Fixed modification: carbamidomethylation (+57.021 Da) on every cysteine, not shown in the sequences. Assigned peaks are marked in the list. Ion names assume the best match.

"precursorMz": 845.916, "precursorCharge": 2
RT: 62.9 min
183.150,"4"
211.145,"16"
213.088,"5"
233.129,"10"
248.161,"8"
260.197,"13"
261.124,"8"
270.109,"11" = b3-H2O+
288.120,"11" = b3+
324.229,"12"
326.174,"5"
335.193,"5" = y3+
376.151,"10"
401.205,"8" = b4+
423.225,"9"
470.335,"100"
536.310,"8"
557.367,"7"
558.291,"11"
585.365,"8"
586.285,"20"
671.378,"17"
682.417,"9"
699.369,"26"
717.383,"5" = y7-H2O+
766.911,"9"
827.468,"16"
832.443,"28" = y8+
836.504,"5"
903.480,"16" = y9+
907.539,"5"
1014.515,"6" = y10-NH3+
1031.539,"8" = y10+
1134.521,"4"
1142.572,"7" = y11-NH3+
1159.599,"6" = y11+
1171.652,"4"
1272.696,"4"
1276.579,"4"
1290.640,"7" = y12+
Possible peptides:
#1 ASELMQQAPASEITSK: fairly confident, 90%
Modified residues: none | Chemical formula: C70H119N19O27S | Monoisotopic mass: 1689.8244 Da | Share of listed intensity explained: 25% | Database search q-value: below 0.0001

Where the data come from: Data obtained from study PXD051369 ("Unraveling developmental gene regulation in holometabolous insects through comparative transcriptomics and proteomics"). The sample was obtained from Bombyx mori. Developmental time course of the silkworm Bombyx mori covering egg, larval, pupal and adult stages, profiled by paired proteomics and 3' RNA-seq from the same whole-animal samples. Five pooled replicates per timepoint were measured by label-free single-shot proteomics to characterise stage-specific protein dynamics and compare them with transcripts and with Drosophila melanogaster. Recorded for this sample: material: whole animal; time: pupa, day 3 post-pupation; stage: pupa. Protein cleavage by trypsin. The mass spectrometer used was Orbitrap Exploris 480, with HCD as the fragmentation method.